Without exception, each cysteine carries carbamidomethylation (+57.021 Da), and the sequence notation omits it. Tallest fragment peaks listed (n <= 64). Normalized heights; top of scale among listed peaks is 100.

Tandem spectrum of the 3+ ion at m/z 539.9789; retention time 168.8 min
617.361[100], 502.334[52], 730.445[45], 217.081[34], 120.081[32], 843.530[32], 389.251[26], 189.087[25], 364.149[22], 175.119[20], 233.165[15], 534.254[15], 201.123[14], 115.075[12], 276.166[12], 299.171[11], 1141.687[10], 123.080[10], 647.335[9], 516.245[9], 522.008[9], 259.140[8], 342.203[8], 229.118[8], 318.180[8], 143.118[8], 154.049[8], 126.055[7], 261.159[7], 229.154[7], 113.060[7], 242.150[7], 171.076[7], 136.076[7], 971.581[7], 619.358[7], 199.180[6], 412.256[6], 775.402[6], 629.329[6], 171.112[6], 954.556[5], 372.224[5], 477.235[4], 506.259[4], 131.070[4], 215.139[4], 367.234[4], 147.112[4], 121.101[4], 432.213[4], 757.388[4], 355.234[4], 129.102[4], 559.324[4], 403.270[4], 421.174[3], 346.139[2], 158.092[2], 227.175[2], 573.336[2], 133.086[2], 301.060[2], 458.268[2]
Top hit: SEFIGLQLLDILTR
Match confidence: 0.99
Molecular formula: C74H124N18O22
Calculated mass: 1616.9138 Da
Source protein: Inverted formin-2 (Inf2, Q0GNC1)
Location: 219-232
Order taken from the database: S1-E2
Labelled peaks:
617.361[100] (y5), 502.334[52] (y4), 730.445[45] (y6), 217.081[34] (b2), 120.081[32] (Imm-F), 843.530[32] (y7), 389.251[26] (y3), 189.087[25] (a2), 364.149[22] (b3), 175.119[20] (y1), 233.165[15] (internal FI-28), 534.254[15] (b5), 201.123[14] (internal LD-28), 115.075[12] (?), 276.166[12] (y2), 299.171[11] (internal GLQ), 1141.687[10] (y10), 123.080[10] (?), 647.335[9] (b6), 516.245[9] (b5-18), 522.008[9] (?), 259.140[8] (y2-17), 342.203[8] (internal LLD), 229.118[8] (internal LD), 318.180[8] (internal FIG), 143.118[8] (internal IG-28), 154.049[8] (?), 126.055[7] (?), 261.159[7] (internal FI), 229.154[7] (?), 113.060[7] (?), 242.150[7] (internal LQ), 171.076[7] (?), 136.076[7] (?), 971.581[7] (y8), 619.358[7] (?), 199.180[6] (internal LL-28), 412.256[6] (internal IGLQ), 775.402[6] (b7), 629.329[6] (b6-18), 171.112[6] (internal IG), 954.556[5] (y8-17), 372.224[5] (y3-17), 477.235[4] (b4), 506.259[4] (a5), 131.070[4] (?), 215.139[4] (internal LT), 367.234[4] (?), 147.112[4] (?), 121.101[4] (?), 432.213[4] (?), 757.388[4] (b7-18), 355.234[4] (internal LQL), 129.102[4] (?), 559.324[4] (?), 403.270[4] (?), 421.174[3] (?), 346.139[2] (b3-18), 158.092[2] (y1-17), 227.175[2] (internal LL), 573.336[2] (?), 133.086[2] (?), 301.060[2] (?), 458.268[2] (?)

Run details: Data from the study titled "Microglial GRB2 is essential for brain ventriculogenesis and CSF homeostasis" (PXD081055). Sampled organism(s): Mus musculus. Proteolysis: trypsin. Fragmentation: HCD; instrument: Q Exactive Plus.